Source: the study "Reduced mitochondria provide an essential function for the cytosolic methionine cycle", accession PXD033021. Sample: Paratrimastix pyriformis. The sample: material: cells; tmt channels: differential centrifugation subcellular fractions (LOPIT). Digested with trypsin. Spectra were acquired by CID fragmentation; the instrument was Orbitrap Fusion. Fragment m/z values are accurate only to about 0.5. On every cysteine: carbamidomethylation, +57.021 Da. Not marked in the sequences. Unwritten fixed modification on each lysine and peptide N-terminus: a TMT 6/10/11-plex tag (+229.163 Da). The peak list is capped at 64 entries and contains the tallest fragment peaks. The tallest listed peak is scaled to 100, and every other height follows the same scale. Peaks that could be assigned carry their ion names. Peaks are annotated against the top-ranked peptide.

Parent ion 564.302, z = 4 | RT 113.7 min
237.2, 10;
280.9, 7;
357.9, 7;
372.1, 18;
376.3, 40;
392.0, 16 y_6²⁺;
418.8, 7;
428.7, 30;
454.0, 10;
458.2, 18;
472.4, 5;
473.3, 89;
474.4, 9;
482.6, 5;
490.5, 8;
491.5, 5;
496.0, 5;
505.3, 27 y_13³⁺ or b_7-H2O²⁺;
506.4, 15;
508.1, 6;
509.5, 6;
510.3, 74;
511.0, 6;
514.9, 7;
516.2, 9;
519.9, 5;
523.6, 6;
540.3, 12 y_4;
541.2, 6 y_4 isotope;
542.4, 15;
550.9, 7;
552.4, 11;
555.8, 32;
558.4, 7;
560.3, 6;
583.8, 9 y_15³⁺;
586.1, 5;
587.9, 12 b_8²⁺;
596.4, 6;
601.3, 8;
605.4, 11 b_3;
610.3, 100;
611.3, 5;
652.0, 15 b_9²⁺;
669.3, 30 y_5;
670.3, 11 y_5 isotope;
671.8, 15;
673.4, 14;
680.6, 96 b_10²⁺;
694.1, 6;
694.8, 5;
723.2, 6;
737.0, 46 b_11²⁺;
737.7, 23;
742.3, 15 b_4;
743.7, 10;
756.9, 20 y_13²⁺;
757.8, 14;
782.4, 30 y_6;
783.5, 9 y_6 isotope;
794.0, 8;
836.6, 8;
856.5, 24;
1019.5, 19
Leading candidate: FEVHPSTFQGIIEDIHR (99%)
Chemical formula: C100[13C]4H157N26[15N]O29; Share of listed intensity explained: 32%; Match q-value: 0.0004; Residues whose order the peaks leave open: F1-E2, P5-F8, D14-R17